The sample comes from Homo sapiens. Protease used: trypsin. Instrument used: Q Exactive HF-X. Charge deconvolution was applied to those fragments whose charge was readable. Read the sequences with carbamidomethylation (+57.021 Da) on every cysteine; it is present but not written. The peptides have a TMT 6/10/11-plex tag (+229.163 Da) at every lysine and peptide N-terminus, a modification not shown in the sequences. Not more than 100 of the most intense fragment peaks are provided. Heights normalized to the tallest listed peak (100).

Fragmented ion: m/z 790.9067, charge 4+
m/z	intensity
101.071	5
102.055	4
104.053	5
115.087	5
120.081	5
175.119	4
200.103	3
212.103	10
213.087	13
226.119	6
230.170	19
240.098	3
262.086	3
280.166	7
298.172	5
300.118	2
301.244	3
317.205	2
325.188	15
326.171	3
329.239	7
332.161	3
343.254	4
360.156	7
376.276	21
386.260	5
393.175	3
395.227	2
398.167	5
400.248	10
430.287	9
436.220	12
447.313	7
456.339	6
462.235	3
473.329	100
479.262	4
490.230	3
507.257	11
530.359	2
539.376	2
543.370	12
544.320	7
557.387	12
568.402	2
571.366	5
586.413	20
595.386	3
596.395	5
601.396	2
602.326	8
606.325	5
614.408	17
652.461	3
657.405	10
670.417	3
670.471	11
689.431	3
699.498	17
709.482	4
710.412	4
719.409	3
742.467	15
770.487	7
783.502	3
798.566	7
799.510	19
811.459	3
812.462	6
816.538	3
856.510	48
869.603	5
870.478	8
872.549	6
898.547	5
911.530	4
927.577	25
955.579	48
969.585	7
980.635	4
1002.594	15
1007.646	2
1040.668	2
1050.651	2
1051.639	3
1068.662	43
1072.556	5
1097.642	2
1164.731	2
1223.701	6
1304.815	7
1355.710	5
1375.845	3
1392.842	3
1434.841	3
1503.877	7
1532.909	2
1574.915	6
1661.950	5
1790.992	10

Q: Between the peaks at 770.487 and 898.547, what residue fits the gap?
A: A difference of 128.060 is observed; it matches glutamine (Q), residue mass 128.059.

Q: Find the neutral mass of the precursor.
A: The calculation (m/z − 1.00728) × 4 returns 3159.598 Da.

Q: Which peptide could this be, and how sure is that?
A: {"LLTLEQPQGDSMMTCEQAQLLANLAR": "near certain"}

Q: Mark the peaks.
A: 927.577 [b6+], 230.170 [tag ion], 799.510 [b5+], 557.387 [b3+], 670.471 [b4+], 657.405 [y6+], 544.320 [y5+], 969.585 [y9+], 770.487 [y7+], 456.339 [b2+], 898.547 [y8+], 101.071 [immonium Q], 104.053 [immonium M], 102.055 [immonium E], 175.119 [y1+], 343.254 [b1+], 652.461 [b4-H2O+], 539.376 [b3-H2O+], 1097.642 [y10+]

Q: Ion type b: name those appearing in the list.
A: b1, b2, b3, b4, b5 and b6.

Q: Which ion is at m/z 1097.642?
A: Assignment for m/z 1097.642: y10+, i.e. the last 10 residues (QAQLLANLAR), charge 1+.

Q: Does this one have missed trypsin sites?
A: No.

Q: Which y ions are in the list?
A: y1, y5, y6, y7, y8, y9 and y10.